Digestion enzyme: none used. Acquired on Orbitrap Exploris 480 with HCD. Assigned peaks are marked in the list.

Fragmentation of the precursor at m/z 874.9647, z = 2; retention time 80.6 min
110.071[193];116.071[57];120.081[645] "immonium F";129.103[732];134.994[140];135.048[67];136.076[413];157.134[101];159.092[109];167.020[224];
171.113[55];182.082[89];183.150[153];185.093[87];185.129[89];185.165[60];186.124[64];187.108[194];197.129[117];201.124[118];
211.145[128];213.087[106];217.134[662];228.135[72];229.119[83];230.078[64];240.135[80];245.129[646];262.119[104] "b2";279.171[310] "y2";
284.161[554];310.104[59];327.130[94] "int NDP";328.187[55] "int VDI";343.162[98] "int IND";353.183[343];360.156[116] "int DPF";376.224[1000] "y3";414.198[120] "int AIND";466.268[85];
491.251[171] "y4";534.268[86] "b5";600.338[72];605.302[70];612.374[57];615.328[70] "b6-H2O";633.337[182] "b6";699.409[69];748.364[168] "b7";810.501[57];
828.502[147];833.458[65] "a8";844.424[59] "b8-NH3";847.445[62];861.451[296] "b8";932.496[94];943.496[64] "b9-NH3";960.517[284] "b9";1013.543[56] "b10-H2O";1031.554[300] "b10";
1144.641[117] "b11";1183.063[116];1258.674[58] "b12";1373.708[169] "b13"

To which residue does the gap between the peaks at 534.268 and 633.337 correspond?
Peak-to-peak difference 99.069; matches valine (V), residue mass 99.068.

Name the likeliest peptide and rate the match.
FNSGKVDIVAINDPFI (confidence 99%)

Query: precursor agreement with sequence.
We calculate m/z 874.9645, so the error is +0.2 ppm.

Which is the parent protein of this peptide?
Glyceraldehyde-3-phosphate dehydrogenase (GAPDH, P04406, Homo sapiens), residues 23 to 38.

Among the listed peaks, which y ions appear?
y2, y3 and y4.